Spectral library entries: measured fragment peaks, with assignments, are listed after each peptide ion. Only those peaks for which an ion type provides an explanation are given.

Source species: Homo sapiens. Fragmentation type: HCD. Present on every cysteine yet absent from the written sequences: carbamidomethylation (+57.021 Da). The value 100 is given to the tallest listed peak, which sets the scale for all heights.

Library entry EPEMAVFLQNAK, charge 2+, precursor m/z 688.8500
MZ:129.103, height:2, ann:y1-18
MZ:147.113, height:3, ann:y1
MZ:199.109, height:3, ann:a2
MZ:209.093, height:5, ann:b2-18
MZ:218.150, height:2, ann:y2
MZ:332.194, height:10, ann:y3
MZ:338.136, height:45, ann:b3-18
MZ:460.251, height:11, ann:y4
MZ:469.176, height:36, ann:b4-18
MZ:511.275, height:3, ann:y9^2
MZ:540.213, height:68, ann:b5-18
MZ:558.225, height:4, ann:b5
MZ:573.336, height:28, ann:y5
MZ:624.321, height:3, ann:y11^2
MZ:639.282, height:28, ann:b6-18
MZ:679.841, height:4, ann:parent-18^2
MZ:720.406, height:100, ann:y6
MZ:786.351, height:5, ann:b7-18
MZ:819.473, height:53, ann:y7
MZ:890.511, height:38, ann:y8
MZ:1021.556, height:4, ann:y9
MZ:1150.591, height:4, ann:y10
Est. probability: 99%

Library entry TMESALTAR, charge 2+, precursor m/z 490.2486
MZ:102.056, height:4, ann:imm(E)
MZ:104.053, height:7, ann:imm(M)
MZ:112.087, height:1, ann:imm(R-17)
MZ:173.092, height:1, ann:internal-TA
MZ:175.119, height:10, ann:y1
MZ:187.144, height:2, ann:internal-LT-28
MZ:199.072, height:2, ann:internal-ES-18
MZ:205.101, height:89, ann:a2
MZ:215.085, height:2, ann:b2-18
MZ:215.140, height:2, ann:internal-LT
MZ:217.082, height:1, ann:internal-ES
MZ:233.096, height:36, ann:b2
MZ:246.156, height:4, ann:y2
MZ:261.090, height:6, ann:internal-ME
MZ:270.110, height:1, ann:internal-ESA-18
MZ:288.119, height:1, ann:internal-ESA
MZ:330.178, height:2, ann:y3-17
MZ:344.129, height:1, ann:b3-18
MZ:347.204, height:11, ann:y3
MZ:362.138, height:4, ann:b3
MZ:430.719, height:2, ann:y8-18^2
MZ:439.725, height:1, ann:y8^2
MZ:460.289, height:12, ann:y4
MZ:481.247, height:1, ann:parent-18^2
MZ:531.326, height:11, ann:y5
MZ:600.347, height:1, ann:y6-18
MZ:618.358, height:48, ann:y6
MZ:729.389, height:10, ann:y7-18
MZ:747.401, height:100, ann:y7
MZ:878.441, height:5, ann:y8
Est. probability: 99%

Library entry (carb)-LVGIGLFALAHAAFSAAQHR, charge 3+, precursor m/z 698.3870
MZ:157.097, height:2, ann:b1
MZ:171.113, height:27, ann:internal-GI
MZ:175.119, height:8, ann:y1
MZ:228.134, height:4, ann:internal-GIG
MZ:270.181, height:8, ann:internal-VGI
MZ:312.179, height:3, ann:y2
MZ:326.171, height:2, ann:y6-18^2
MZ:327.202, height:28, ann:internal-VGIG
MZ:389.218, height:9, ann:internal-GLFA
MZ:398.275, height:22, ann:a4
MZ:426.271, height:5, ann:b4
MZ:440.235, height:3, ann:y3
MZ:511.273, height:4, ann:y4
MZ:548.276, height:5, ann:y10^2
MZ:582.305, height:3, ann:y5
MZ:583.794, height:8, ann:y11^2
MZ:669.340, height:14, ann:y6
MZ:675.853, height:17, ann:y13^2
MZ:749.389, height:27, ann:y14^2
MZ:805.927, height:17, ann:y15^2
MZ:816.408, height:17, ann:y7
MZ:834.440, height:100, ann:y16^2
MZ:887.447, height:22, ann:y8
MZ:958.483, height:26, ann:y9
MZ:1095.542, height:29, ann:y10
MZ:1166.578, height:23, ann:y11
MZ:1279.663, height:3, ann:y12
Est. probability: 99%

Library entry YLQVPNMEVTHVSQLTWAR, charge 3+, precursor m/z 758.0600
MZ:110.072, height:18, ann:imm(H)
MZ:136.076, height:40, ann:imm(Y)
MZ:159.092, height:6, ann:imm(W)
MZ:175.119, height:10, ann:y1
MZ:183.113, height:7, ann:internal-VT-18
MZ:200.140, height:16, ann:internal-QV-28
MZ:201.124, height:11, ann:internal-VT
MZ:212.103, height:11, ann:internal-PN
MZ:215.139, height:2, ann:internal-LT
MZ:228.134, height:9, ann:internal-QV
MZ:242.150, height:7, ann:internal-LQ
MZ:246.091, height:2, ann:internal-NM
MZ:246.156, height:7, ann:y2
MZ:249.160, height:39, ann:a2
MZ:277.155, height:21, ann:b2
MZ:405.215, height:41, ann:b3
MZ:472.186, height:10, ann:internal-PNME
MZ:476.288, height:2, ann:a4
MZ:504.277, height:3, ann:b4
MZ:533.280, height:7, ann:y4
MZ:549.299, height:3, ann:y9^2
MZ:571.253, height:9, ann:internal-PNMEV
MZ:599.820, height:2, ann:y10^2
MZ:646.362, height:2, ann:y5
MZ:774.428, height:3, ann:y6
MZ:779.392, height:3, ann:y13^2
MZ:836.413, height:7, ann:y14^2
MZ:861.460, height:28, ann:y7
MZ:876.433, height:10, ann:y15-17^2
MZ:884.945, height:100, ann:y15^2
MZ:925.959, height:2, ann:y16-17^2
MZ:934.484, height:14, ann:y16^2
MZ:934.981, height:21, ann:y16^2 isotope
MZ:960.526, height:15, ann:y8
MZ:989.503, height:4, ann:y17-18^2
MZ:990.000, height:16, ann:y17-17^2
MZ:1097.583, height:15, ann:y9
MZ:1198.640, height:22, ann:y10
MZ:1297.697, height:7, ann:y11
Est. probability: 99%